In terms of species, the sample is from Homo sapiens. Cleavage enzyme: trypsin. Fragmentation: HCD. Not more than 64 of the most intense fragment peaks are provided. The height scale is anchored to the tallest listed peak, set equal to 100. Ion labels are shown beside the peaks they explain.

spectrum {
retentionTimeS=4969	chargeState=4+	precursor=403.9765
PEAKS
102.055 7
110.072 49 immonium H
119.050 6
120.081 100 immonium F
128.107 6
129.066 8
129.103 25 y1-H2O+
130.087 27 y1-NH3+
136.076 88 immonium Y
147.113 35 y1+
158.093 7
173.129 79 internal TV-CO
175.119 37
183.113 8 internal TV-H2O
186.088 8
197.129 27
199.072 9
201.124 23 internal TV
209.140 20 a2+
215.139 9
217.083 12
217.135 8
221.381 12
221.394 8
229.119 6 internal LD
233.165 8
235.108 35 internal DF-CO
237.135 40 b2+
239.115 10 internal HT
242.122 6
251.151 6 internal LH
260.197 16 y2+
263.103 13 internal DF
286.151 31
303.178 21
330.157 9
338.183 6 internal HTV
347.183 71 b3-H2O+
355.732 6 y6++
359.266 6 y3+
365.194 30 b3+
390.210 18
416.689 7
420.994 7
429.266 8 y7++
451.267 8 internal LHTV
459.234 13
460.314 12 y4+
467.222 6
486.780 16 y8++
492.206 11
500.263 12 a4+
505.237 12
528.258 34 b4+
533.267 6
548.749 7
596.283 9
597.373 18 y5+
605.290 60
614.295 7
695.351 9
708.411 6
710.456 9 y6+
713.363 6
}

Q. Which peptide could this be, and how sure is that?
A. HVQYLDFLHTVIK - very high, 99%